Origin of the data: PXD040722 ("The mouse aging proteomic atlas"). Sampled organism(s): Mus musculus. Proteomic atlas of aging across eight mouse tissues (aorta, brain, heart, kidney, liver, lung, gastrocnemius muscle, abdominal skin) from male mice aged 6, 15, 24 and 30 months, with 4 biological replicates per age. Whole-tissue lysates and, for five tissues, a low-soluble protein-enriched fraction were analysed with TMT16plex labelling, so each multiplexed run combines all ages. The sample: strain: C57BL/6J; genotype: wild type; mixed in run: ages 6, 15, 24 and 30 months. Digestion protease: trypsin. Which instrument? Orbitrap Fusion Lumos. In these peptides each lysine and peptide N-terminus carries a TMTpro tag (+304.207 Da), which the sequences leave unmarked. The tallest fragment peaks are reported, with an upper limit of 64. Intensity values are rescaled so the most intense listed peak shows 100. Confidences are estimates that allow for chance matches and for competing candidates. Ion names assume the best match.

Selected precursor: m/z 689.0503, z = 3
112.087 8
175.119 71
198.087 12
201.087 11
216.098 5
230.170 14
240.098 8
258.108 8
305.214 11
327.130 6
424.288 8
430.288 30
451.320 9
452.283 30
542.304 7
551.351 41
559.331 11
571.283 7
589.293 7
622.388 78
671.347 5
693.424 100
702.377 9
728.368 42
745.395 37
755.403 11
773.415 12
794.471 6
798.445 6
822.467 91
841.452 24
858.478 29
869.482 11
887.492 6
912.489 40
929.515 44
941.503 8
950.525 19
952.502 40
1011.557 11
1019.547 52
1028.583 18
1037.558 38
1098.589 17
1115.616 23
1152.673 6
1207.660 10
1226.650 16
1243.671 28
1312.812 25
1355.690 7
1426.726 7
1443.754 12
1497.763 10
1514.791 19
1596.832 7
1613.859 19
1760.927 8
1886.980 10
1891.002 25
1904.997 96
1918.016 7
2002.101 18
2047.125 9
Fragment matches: b4 693.424, b5 822.467, b3 622.388, y1 175.119, b7-H2O 1019.547, y8 929.515, y6-NH3 728.368, b2 551.351, y8-NH3 912.489, b7 1037.558, y6 745.395, y3 430.288, b1 452.283, y7 858.478, y11 1243.671, y7-NH3 841.452, y10 1115.616, y15 1613.859, y14 1514.791, b6 950.525, y9 1028.583, y10-NH3 1098.589, y11-NH3 1226.650, y13 1443.754, internal-QS-H2O 198.087, y4 559.331, internal-AE 201.087, y9-NH3 1011.557, tag ion 305.214, b9 1207.660, y14-NH3 1497.763, internal-EQ 258.108, a1 424.288, internal-EQ-H2O 240.098, R-NH3 immonium 112.087, y12-NH3 1355.690, y4-NH3 542.304, y15-NH3 1596.832, y13-NH3 1426.726, a5 794.471, internal-QS 216.098, y5-NH3 671.347
Peptide candidates:
1. FVAAEQSVALGEEVRR: 0.99
Modified residues: only the fixed ones | Chemical formula: C84[13C]7H150N24[15N]2O28 | Calculated mass: 2064.1288 Da | Precursor mass error: +0.1 ppm | Intensity explained: 75% | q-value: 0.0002 | Source protein: Heat shock 70 kDa protein 12B (Hspa12b, Q9CZJ2) | Measured neutral mass: 2064.129 Da | Residues the ladder does not order: G11-E12, V14-R15